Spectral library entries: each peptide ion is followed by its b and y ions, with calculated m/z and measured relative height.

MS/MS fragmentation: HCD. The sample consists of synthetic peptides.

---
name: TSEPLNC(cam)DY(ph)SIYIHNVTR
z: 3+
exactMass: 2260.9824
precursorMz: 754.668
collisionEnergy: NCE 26
mass_to_charge: [175.119, 189.087, 313.672, 318.130, 370.214, 415.182, 451.746, 489.278, 528.266, 626.337, 673.319, 730.832, 739.421, 802.340, 810.847, 867.869, 902.484, 924.411, 972.937]
height: [0.05, 0.12, 0.05, 0.07, 0.03, 0.02, 0.07, 0.09, 0.02, 0.19, 0.10, 0.10, 0.09, 0.05, 0.22, 0.36, 0.09, 0.16, 1.00]
ion: ["y1", "b2", "y5²⁺", "b3", "y6²⁺", "b4", "y7²⁺", "y4", "b5", "y5", "y10²⁺", "y11²⁺", "y6", "b7", "y12²⁺", "y13²⁺", "y7", "y14²⁺", "y15²⁺"]

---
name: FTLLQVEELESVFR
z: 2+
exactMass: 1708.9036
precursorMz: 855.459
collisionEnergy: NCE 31
mass_to_charge: [175.119, 249.123, 322.187, 362.207, 421.256, 475.292, 508.288, 637.330, 750.414, 879.457, 1008.500, 1107.568, 1235.627, 1348.711, 1461.795]
height: [0.46, 0.23, 0.27, 0.23, 0.11, 0.12, 0.31, 0.18, 0.29, 0.33, 0.86, 1.00, 0.86, 0.36, 0.13]
ion: ["y1", "b2", "y2", "b3", "y3", "b4", "y4", "y5", "y6", "y7", "y8", "y9", "y10", "y11", "y12"]

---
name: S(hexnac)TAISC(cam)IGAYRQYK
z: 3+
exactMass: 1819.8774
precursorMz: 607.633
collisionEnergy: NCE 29
mass_to_charge: [147.113, 310.176, 438.235, 579.790, 594.336, 623.306, 679.848, 715.366, 757.399, 765.890, 828.436, 885.458, 998.542, 1158.572, 1245.604, 1358.688, 1429.726]
height: [0.22, 0.16, 0.06, 0.16, 0.15, 0.71, 0.52, 1.00, 0.25, 0.10, 0.15, 0.94, 0.30, 0.29, 0.78, 0.07, 0.04]
ion: ["y1", "y2", "y3", "y9²⁺", "y4", "y10²⁺", "y11²⁺", "y12²⁺", "y5", "y13²⁺", "y6", "y7", "y8", "y9", "y10", "y11", "y12"]

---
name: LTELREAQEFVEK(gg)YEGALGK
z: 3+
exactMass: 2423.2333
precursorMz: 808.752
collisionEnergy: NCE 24
mass_to_charge: [147.113, 204.134, 317.218, 388.255, 445.277, 471.256, 490.264, 535.777, 554.785, 574.320, 604.320, 609.312, 677.854, 737.383, 742.375, 813.446, 844.436, 941.505, 979.521, 990.489, 1041.037, 1054.518, 1070.548, 1105.558, 1108.563, 1111.060, 1207.632, 1217.616, 1316.684, 1445.727]
height: [0.16, 0.55, 0.38, 0.14, 0.44, 0.29, 0.28, 0.51, 0.30, 0.40, 0.33, 0.39, 0.30, 1.00, 0.25, 0.26, 0.33, 0.33, 0.53, 0.18, 0.36, 0.30, 0.79, 0.25, 0.79, 0.25, 0.41, 0.51, 0.59, 0.18]
ion: ["y1", "y2", "y3", "y4", "y5", "b8²⁺", "y8²⁺", "b9²⁺", "y9²⁺", "y6", "y10²⁺", "b10²⁺", "y11²⁺", "y7", "y12²⁺", "b7", "b13²⁺", "b8", "y8", "b15²⁺", "y17²⁺", "b17²⁺", "b9", "y18²⁺", "y9", "b18²⁺", "y10", "b10", "b11", "b12"]